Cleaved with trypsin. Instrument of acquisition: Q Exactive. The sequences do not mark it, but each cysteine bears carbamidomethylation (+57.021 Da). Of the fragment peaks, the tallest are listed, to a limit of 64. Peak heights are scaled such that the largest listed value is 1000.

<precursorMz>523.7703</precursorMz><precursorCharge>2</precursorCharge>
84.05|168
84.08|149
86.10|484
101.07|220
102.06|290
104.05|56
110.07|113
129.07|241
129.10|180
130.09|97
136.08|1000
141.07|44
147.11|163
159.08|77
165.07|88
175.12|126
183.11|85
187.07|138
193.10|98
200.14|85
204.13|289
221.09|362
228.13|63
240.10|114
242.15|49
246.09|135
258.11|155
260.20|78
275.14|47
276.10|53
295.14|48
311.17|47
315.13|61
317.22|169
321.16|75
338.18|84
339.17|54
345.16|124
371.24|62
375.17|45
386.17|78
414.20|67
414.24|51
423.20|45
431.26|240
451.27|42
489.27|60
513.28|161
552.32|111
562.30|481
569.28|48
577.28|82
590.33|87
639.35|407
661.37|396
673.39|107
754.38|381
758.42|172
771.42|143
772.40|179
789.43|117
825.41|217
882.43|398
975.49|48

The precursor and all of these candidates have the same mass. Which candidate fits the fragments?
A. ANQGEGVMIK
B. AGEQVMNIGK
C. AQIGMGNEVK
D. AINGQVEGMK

(B)

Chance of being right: 99%
Interpreted peaks:
* 147.11 = y1
* 204.13 = y2
* 317.22 = y3
* 431.26 = y4
* 562.30 = y5
* 661.37 = y6
* 789.43 = y7
* 975.49 = y9
* 129.07 = b2
* 258.11 = b3
* 386.17 = b4
* 129.10 = y1-H2O
* 130.09 = y1-NH3
* 414.24 = y4-NH3
* 240.10 = b3-H2O
* 101.07 = a2
* 315.13 = int. GEQ
* 345.16 = int. VMN
* 414.20 = int. GEQV
* 84.05 = Imm-E-H2O
* 84.08 = Imm-K-NH3
* 86.10 = Imm-L/I
* 102.06 = Imm-E
* 104.05 = Imm-M